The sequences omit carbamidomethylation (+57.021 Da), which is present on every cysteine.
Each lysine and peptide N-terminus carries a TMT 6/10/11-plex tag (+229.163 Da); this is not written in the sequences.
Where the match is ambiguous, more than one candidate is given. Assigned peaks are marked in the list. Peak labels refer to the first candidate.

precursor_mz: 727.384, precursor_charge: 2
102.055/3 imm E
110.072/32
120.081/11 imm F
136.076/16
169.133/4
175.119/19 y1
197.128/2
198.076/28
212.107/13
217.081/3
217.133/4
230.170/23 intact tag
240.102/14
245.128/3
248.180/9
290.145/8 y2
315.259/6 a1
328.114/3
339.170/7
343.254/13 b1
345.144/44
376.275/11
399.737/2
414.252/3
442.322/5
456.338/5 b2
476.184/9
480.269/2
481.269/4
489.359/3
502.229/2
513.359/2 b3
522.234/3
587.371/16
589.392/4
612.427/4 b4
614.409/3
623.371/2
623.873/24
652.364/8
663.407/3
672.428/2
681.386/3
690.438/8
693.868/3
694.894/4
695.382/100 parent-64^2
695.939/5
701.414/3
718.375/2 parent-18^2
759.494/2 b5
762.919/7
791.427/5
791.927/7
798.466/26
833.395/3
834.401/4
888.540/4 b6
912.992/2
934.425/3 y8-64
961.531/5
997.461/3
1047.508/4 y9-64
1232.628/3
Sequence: ILGVFEM[+15.9949]EDR
Match probability: 0.90
Mods: oxidation on M7; Molecular formula: C61[13C]4H105N14[15N]O20S; Calculated monoisotopic mass: 1452.7486 Da; Bond coverage: 8 of 9; Protein's organism: Oceanidesulfovibrio marinus; Neutral mass: 1452.753 Da

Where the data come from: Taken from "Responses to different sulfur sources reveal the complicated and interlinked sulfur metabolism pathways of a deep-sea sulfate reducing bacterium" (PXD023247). organism=Oceanidesulfovibrio marinus. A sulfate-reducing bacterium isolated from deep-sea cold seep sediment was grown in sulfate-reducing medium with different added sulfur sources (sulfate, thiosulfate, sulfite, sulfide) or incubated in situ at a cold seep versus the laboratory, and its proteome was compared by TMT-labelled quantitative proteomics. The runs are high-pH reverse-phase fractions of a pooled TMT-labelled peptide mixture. Conditions of this sample: run type: fraction series; strain: CS1; material: cells. The sample was digested using trypsin. Instrument: Q Exactive Plus; fragmentation: HCD.